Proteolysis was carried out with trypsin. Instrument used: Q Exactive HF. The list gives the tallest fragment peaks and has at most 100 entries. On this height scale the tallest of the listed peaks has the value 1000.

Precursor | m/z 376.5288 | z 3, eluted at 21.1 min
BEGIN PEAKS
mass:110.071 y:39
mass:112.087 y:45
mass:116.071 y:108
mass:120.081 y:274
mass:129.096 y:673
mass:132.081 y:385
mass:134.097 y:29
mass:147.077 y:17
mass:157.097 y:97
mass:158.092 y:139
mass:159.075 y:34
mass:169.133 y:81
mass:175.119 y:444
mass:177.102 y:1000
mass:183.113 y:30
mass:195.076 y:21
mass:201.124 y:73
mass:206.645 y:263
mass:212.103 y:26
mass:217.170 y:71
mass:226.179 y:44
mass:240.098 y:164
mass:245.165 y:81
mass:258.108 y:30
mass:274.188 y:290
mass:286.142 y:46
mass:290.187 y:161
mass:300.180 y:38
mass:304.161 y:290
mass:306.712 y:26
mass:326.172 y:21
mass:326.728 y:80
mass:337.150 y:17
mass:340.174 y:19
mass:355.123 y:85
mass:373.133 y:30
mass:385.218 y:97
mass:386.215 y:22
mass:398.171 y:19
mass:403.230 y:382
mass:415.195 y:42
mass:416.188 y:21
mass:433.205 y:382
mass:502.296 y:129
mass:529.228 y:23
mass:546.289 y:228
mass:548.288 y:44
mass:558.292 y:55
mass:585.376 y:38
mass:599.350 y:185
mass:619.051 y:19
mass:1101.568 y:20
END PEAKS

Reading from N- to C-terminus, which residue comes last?
It is arginine (R).

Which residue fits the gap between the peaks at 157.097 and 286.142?
The separation is 129.045, consistent with glutamate (E) at residue mass 129.043.

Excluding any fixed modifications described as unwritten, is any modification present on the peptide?
None to report.

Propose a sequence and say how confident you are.
GVEQDPVEVR
Probability correct: 99%

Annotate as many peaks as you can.
- imm. R-NH3, 112.087
- b2, 157.097
- y1-NH3, 158.092
- y1, 175.119
- y2, 274.188
- b3, 286.142
- y5^2, 300.180
- internal PVE, 326.172
- internal EQD-H2O, 355.123
- internal EQD, 373.133
- y3-H2O, 385.218
- y3, 403.230
- y4, 502.296
- b5, 529.228
- y5, 599.350

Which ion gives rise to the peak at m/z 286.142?
Peak m/z 286.142 -> b3: the first 3 residues (GVE), charge 1+.

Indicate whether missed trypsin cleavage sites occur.
No.

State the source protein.
DNA-directed RNA polymerase subunit beta (PF1564, Q8U0M3), residues 110 to 119.

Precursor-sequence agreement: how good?
Theoretical m/z = 376.5279, thus error = +2.4 ppm.